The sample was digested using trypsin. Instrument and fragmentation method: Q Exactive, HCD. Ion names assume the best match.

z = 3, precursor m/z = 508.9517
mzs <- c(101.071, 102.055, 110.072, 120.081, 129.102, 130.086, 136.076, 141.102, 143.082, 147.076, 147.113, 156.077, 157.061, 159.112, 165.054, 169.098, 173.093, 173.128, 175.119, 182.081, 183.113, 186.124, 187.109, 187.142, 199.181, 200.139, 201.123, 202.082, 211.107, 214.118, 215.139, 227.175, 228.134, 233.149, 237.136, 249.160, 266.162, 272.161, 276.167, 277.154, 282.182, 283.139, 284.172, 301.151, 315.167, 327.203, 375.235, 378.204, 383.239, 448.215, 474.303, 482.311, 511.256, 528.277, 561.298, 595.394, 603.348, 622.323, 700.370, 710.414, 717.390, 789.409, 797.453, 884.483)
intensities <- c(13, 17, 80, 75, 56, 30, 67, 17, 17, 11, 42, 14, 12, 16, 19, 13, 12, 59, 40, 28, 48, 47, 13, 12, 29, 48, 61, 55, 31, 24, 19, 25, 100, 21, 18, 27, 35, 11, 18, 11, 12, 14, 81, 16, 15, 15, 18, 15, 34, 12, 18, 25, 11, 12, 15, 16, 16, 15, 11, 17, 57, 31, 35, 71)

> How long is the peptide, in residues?
14 residues long.

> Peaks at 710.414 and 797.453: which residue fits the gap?
The gap amounts to 87.039; the matching residue is serine (S) at residue mass 87.032.

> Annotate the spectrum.
147.113 y1, 284.172 y2, 383.239 y3, 482.311 y4, 595.394 y5, 710.414 y6, 797.453 y7, 884.483 y8, 228.134 b2, 327.203 b3, 528.277 b5, 129.102 y1-H2O, 130.086 y1-NH3, 266.162 y2-H2O, 211.107 b2-NH3, 511.256 b5-NH3, 200.139 a2, 283.139 internal NVS-H2O, 301.151 internal NVS, 315.167 internal SNI, 110.072 immonium H

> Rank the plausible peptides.
1) LNVSNISSDIVVHK - 0.99